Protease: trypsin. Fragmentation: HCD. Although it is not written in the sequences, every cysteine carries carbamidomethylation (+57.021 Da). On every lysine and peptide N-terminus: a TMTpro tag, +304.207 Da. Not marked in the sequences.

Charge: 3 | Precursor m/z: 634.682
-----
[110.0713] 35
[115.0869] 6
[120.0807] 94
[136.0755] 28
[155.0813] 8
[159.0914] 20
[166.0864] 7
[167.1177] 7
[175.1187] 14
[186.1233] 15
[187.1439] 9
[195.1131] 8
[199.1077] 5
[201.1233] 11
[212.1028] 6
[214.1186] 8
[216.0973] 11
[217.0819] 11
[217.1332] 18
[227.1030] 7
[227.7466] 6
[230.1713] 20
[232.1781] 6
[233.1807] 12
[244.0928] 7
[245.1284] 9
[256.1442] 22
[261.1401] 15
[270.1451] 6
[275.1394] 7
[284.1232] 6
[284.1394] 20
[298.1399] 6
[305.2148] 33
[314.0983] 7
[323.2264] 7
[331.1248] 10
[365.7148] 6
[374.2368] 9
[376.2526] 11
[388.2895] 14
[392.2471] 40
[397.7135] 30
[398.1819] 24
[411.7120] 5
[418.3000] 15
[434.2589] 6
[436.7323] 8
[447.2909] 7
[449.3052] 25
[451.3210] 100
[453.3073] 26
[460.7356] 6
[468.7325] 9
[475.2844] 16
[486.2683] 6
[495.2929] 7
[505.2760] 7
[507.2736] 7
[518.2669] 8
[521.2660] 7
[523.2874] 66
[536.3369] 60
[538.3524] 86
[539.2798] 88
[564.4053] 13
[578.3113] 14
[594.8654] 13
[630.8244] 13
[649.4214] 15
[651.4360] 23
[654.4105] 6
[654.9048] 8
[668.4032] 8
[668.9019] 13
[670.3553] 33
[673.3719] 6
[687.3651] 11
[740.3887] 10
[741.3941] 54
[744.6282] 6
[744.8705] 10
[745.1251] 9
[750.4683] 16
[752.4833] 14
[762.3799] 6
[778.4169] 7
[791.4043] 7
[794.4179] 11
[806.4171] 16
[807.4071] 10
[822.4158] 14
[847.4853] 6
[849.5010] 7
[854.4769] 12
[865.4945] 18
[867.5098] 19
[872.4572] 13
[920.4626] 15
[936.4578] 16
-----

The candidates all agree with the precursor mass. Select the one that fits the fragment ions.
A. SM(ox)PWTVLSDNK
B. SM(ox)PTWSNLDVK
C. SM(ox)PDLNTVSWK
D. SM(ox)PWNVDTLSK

Candidate D, SM(ox)PWNVDTLSK.

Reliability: secure, 98%
Peak assignments:
immonium W 159.0914
whole tag 305.2148
b1 392.2471
internal PWN 398.1819
y5 2+ 434.2589
y1 451.3210
y6-NH3 2+ 475.2844
b2-H2O 521.2660
y2 538.3524
b2 539.2798
y3 651.4360
y9-H2O 2+ 673.3719
y4 752.4833
a4 794.4179
b4 822.4158
y5-H2O 849.5010
y5 867.5098
b5-CH4SO 872.4572
b5 936.4578